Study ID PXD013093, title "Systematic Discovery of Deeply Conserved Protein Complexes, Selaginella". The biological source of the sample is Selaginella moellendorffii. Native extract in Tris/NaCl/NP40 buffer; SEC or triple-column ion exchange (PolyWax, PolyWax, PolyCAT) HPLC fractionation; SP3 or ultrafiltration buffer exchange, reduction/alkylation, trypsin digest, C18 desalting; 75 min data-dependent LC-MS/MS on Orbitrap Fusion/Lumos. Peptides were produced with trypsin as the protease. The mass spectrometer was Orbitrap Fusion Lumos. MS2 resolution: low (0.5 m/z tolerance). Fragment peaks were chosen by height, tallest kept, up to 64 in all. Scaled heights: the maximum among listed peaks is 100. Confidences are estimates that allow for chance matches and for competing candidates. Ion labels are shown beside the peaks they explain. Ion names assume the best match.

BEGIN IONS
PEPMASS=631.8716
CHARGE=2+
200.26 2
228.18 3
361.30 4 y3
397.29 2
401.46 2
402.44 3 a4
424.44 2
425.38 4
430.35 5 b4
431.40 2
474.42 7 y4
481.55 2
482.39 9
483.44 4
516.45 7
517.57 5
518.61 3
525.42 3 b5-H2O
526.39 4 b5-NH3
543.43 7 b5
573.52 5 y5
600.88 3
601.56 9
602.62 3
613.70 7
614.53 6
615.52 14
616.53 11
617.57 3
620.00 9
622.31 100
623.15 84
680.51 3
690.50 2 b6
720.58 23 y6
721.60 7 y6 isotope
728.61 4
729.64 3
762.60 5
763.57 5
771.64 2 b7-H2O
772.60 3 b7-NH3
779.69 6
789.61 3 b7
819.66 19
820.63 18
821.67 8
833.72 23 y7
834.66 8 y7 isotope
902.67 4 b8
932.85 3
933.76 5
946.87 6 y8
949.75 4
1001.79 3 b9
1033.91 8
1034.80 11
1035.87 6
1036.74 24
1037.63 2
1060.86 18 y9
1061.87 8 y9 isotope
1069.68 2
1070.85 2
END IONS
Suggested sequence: TTNLLFVLVDK
Reliability: near certain
Chemical formula: C59H99N13O17
Monoisotopic mass: 1261.7282 Da
Backbone bonds with an ion: 8 of 10
Observed mass: 1261.729 Da
Peptide ends: one end was not made by the enzyme